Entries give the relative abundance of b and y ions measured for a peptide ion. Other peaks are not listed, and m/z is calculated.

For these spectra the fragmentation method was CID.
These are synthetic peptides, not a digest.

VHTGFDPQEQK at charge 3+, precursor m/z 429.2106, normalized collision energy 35
147.113|2 <y1+>,
237.135|2 <b2+>,
275.171|2 <y2+>,
315.166|100 <y5++>,
329.153|47 <b6++>,
372.680|8 <y6++>,
377.680|4 <b7++>,
395.204|1 <b4+>,
404.214|8 <y3+>,
441.709|8 <b8++>,
506.230|4 <b9++>,
525.249|2 <y9++>,
532.273|5 <y4+>,
542.272|8 <b5+>,
570.259|12 <b10++>,
629.325|23 <y5+>,
657.299|43 <b6+>

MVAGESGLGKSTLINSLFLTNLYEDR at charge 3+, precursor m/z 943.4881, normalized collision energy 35
290.146|7 <y2+>,
302.153|2 <b3+>,
419.188|22 <y3+>,
488.217|3 <b5+>,
575.249|4 <b6+>,
582.252|59 <y4+>,
585.793|4 <y9++>,
616.321|5 <b13++>,
642.335|4 <y10++>,
672.863|11 <b14++>,
685.851|2 <y11++>,
695.336|24 <y5+>,
729.885|6 <b15++>,
742.873|2 <y12++>,
745.355|10 <b8+>,
773.401|27 <b16++>,
799.415|6 <y13++>,
802.376|6 <b9+>,
809.379|74 <y6+>,
829.943|38 <b17++>,
855.957|4 <y14++>,
903.477|52 <b18++>,
906.481|3 <y15++>,
910.427|100 <y7+>,
930.471|7 <b10+>,
960.019|9 <b19++>,
1010.543|30 <b20++>,
1017.503|3 <b11+>,
1023.511|62 <y8+>,
1042.555|5 <y18++>,
1067.564|16 <b21++>,
1099.097|1 <y19++>,
1118.551|8 <b12+>,
1124.106|82 <b22++>,
1127.608|5 <y20++>,
1170.579|86 <y9+>,
1171.124|59 <y21++>,
1205.638|36 <b23++>,
1231.635|12 <b13+>,
1264.156|3 <y23++>,
1270.159|23 <b24++>,
1283.663|9 <y10+>,
1299.674|7 <y24++>,
1327.673|12 <b25++>,
1344.719|17 <b14+>,
1370.695|6 <y11+>,
1458.762|4 <b15+>,
1484.738|7 <y12+>,
1545.794|2 <b16+>,
1658.878|4 <b17+>,
1805.947|1 <b18+>

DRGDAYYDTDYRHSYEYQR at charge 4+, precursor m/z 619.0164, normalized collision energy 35
272.135|1 <b2+>,
303.178|2 <y2+>,
379.677|2 <y5++>,
421.177|2 <b7++>,
423.193|3 <y6++>,
434.539|20 <y9+++>,
444.184|8 <b4+>,
466.241|12 <y3+>,
472.881|2 <y10+++>,
491.723|3 <y7++>,
506.564|39 <y11+++>,
515.221|27 <b5+>,
529.215|5 <b9++>,
543.562|4 <b13+++>,
544.906|19 <y12+++>,
569.773|5 <y8++>,
572.573|7 <b14+++>,
595.283|20 <y4+>,
599.261|33 <y13+++>,
651.305|26 <y9++>,
653.615|3 <y14+++>,
669.942|11 <b16+++>,
677.294|6 <y15+++>,
678.284|78 <b6+>,
708.818|27 <y10++>,
724.296|3 <b17+++>,
734.643|2 <y17+++>,
746.310|7 <b12++>,
758.347|10 <y5+>,
759.342|51 <y11++>,
766.982|2 <b18+++>,
786.677|1 <y18+++>,
814.840|15 <b13++>,
816.856|100 <y12++>,
841.348|13 <b7+>,
845.379|6 <y6+>,
858.356|2 <b14++>,
898.387|35 <y13++>,
956.374|17 <b8+>,
979.919|1 <y14++>,
1172.449|5 <b10+>

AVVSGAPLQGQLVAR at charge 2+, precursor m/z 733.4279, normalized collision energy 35
246.156|3 <y2+>,
270.181|2 <b3+>,
345.224|3 <y3+>,
357.213|2 <b4+>,
386.227|9 <y7++>,
414.235|2 <b5+>,
458.309|5 <y4+>,
485.272|24 <b6+>,
491.296|12 <y9++>,
526.814|3 <y10++>,
555.325|1 <y11++>,
582.325|1 <b7+>,
586.367|2 <y5+>,
598.841|18 <y12++>,
643.389|14 <y6+>,
648.375|26 <y13++>,
695.409|4 <b8+>,
697.909|1 <y14++>,
771.447|6 <y7+>,
823.467|7 <b9+>,
880.489|1 <b10+>,
884.531|2 <y8+>,
981.584|100 <y9+>,
1008.547|3 <b11+>,
1052.621|7 <y10+>,
1109.643|10 <y11+>,
1121.631|3 <b12+>,
1196.675|8 <y12+>,
1220.700|6 <b13+>,
1291.737|2 <b14+>

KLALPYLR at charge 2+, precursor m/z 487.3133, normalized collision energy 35
175.119|3 <y1+>,
242.186|9 <b2+>,
274.663|2 <y4++>,
313.223|4 <b3+>,
331.205|1 <y5++>,
400.257|1 <b7++>,
423.266|2 <y7++>,
426.307|23 <b4+>,
451.266|3 <y3+>,
548.319|84 <y4+>,
661.403|22 <y5+>,
732.440|100 <y6+>,
799.508|3 <b7+>,
845.524|75 <y7+>

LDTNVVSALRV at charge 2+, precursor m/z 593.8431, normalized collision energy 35
229.118|4 <b2+>,
274.187|11 <y2+>,
330.166|3 <b3+>,
387.271|27 <y3+>,
429.264|2 <y8++>,
444.209|4 <b4+>,
458.309|35 <y4+>,
479.788|12 <y9++>,
535.304|46 <b10++>,
537.301|10 <y10++>,
543.277|60 <b5+>,
545.341|64 <y5+>,
642.346|21 <b6+>,
644.409|100 <y6+>,
729.378|10 <b7+>,
743.477|10 <y7+>,
800.415|11 <b8+>,
857.520|9 <y8+>,
913.499|9 <b9+>,
958.568|11 <y9+>

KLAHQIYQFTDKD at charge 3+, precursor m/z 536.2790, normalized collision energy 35
225.645|4 <b4++>,
242.186|3 <b2+>,
262.140|13 <y2+>,
289.674|15 <b5++>,
313.223|7 <b3+>,
346.216|47 <b6++>,
377.167|16 <y3+>,
427.748|78 <b7++>,
450.282|43 <b4+>,
458.706|15 <y7++>,
478.214|63 <y4+>,
491.777|50 <b8++>,
515.248|16 <y8++>,
565.311|22 <b9++>,
578.341|19 <b5+>,
579.277|18 <y9++>,
615.835|18 <b10++>,
625.283|100 <y5+>,
647.807|16 <y10++>,
673.349|78 <b11++>,
683.325|35 <y11++>,
691.425|29 <b6+>,
737.396|37 <b12++>,
739.867|53 <y12++>,
753.341|37 <y6+>,
854.488|13 <b7+>,
916.405|62 <y7+>,
982.547|6 <b8+>,
1029.489|10 <y8+>,
1157.547|3 <y9+>

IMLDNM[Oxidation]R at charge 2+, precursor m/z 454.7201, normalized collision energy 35
245.132|27 <b2+>,
332.658|5 <y5++>,
358.216|5 <b3+>,
398.178|7 <y6++>,
436.197|7 <y3+>,
473.243|2 <b4+>,
551.224|16 <y4+>,
664.308|100 <y5+>,
795.349|7 <y6+>

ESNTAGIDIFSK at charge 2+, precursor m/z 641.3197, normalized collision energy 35
234.145|3 <y2+>,
381.213|17 <y3+>,
432.173|5 <b4+>,
476.261|2 <y9++>,
494.297|10 <y4+>,
503.210|13 <b5+>,
533.282|3 <y10++>,
560.231|1 <b6+>,
576.798|2 <y11++>,
609.324|55 <y5+>,
673.315|3 <b7+>,
722.408|10 <y6+>,
779.430|100 <y7+>,
788.342|2 <b8+>,
850.467|34 <y8+>,
901.426|2 <b9+>,
951.515|8 <y9+>,
1048.495|3 <b10+>,
1065.557|4 <y10+>,
1135.527|2 <b11+>